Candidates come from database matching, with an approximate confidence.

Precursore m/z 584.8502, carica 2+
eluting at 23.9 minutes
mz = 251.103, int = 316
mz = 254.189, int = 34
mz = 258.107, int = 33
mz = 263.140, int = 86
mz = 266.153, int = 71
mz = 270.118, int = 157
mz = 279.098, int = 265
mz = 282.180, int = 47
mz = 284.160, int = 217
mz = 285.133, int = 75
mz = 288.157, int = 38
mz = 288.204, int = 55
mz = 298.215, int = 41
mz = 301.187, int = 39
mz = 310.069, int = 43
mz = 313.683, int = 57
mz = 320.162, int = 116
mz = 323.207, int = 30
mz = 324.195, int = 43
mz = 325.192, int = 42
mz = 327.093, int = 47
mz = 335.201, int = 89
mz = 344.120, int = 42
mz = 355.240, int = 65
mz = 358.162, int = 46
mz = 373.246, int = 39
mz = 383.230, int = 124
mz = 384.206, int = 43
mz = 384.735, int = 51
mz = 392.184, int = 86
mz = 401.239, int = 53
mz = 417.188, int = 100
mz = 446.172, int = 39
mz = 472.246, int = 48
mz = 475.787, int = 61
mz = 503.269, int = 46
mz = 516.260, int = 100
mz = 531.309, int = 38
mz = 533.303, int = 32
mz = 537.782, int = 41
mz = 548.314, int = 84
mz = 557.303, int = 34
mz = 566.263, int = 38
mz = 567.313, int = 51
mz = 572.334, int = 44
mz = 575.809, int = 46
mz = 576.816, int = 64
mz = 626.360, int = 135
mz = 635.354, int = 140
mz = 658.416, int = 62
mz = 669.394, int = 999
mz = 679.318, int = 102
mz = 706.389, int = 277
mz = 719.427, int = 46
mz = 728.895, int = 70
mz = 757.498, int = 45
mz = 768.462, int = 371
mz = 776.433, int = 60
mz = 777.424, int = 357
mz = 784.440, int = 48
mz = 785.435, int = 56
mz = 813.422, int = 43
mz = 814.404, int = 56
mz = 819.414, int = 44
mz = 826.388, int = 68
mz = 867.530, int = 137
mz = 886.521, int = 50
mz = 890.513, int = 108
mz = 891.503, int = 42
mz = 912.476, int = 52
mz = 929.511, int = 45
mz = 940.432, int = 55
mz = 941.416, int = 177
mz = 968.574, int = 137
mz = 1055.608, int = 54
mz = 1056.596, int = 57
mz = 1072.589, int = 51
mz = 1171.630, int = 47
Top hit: LSTVVPSLAGPK
ID confidence: 0.99
Calculated mass: 1167.6863 Da
Precursor error: -0.4 ppm
Backbone bonds with an ion: 6 of 11
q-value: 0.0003
Protein: Aconitate hydratase (acnA, Q1DCK3)
Species: Myxococcus xanthus
Neutral mass: 1167.686 Da
Specificity: one end was not made by the enzyme
Stretches of unproven order: P6-A9, G10-K12
Assignments: y3 at 301.19, y7 at 669.39, y7++ at 335.20, y8 at 768.46, y8++ at 384.74, y9 at 867.53, y10 at 968.57, y11 at 1055.61, b4 at 401.24, y10-H2O++ at 475.79, b3-H2O at 284.16, b4-H2O at 383.23, a4 at 373.25, internal STV at 288.16

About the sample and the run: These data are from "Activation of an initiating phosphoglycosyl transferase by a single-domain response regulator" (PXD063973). The sample comes from Myxococcus xanthus DK 1622. Recorded for this sample: strain: DK1622 background; material: cells. Proteins were proteolysed with trypsin. The fragmentation method was HCD, and the measurements were made on Orbitrap Exploris 480.